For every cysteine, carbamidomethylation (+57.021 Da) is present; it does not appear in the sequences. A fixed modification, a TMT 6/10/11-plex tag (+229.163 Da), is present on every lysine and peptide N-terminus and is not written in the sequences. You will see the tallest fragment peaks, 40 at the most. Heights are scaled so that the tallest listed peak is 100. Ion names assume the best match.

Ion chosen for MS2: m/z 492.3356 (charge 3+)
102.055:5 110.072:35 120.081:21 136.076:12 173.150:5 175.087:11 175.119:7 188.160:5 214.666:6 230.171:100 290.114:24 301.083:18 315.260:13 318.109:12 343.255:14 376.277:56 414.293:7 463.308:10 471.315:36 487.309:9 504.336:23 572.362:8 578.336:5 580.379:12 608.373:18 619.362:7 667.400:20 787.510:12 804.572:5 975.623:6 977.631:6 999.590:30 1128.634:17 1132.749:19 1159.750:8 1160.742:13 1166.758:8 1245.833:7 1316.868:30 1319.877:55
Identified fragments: 376.277 -> y1 | 1132.749 -> y6 | 343.255 -> b1 | 471.315 -> b2 | 572.362 -> b3 | 315.260 -> a1 | 230.171 -> intact tag
Likeliest peptide: IQTGLKK
Est. probability: 0.30
Could also be: ITGKLQK 0.25; another sequence or form 0.45
More than one sequence is compatible with the scan.
Observed mass: 1473.985 Da

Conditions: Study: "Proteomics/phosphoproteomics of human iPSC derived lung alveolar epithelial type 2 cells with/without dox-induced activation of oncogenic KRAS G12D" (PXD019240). Taxonomy: Homo sapiens. Cleaved with trypsin. Acquisition was done on Q Exactive HF-X. Multiply charged fragments may be listed at their singly charged m/z, since the data were charge-deconvoluted.